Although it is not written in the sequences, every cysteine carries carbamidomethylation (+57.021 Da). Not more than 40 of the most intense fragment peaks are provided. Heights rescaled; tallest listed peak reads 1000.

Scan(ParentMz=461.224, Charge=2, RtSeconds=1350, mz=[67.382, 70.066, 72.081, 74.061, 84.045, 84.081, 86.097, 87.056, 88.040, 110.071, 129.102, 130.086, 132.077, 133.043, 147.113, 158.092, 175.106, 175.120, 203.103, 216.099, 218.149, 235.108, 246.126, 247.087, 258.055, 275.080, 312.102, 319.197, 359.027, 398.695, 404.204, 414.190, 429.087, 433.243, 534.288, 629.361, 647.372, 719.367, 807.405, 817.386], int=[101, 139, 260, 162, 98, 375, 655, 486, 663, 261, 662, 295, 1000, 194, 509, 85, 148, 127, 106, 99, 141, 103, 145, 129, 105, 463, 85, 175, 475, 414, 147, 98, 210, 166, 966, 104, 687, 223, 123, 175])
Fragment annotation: 534.29 (y5), 647.37 (y6), 129.10 (y1-H2O), 86.10 (L/I immonium), 147.11 (y1), 87.06 (a1), 275.08 (b2), 84.08 (K-NH3 immonium), 130.09 (y1-NH3), 133.04 (C(cam) immonium), 319.20 (y3), 433.24 (y4), 74.06 (T immonium), 404.20 (y7(2+)), 218.15 (y2), 247.09 (a2), 807.41 (y7), 258.06 (b2-NH3), 629.36 (y6-H2O), 216.10 (int. TN)
First choice: NCLTNTAK
Probability: 0.99
Also possible: none
Mods: only the fixed ones
Calculated monoisotopic mass: 920.4386 Da
Intensity explained: 57%
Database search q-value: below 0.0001
Species: Homo sapiens
Residues the ladder does not order: none

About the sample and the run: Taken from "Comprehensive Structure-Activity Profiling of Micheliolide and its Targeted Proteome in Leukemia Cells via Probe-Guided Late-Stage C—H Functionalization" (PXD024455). Biological source: Homo sapiens. The sample: strain: M9-ENL1; material: cell lysate; extract: neutravidin pull-down with biotinylated micheliolide probe. The digestion used trypsin. How were the spectra acquired? On Q Exactive Plus, using HCD.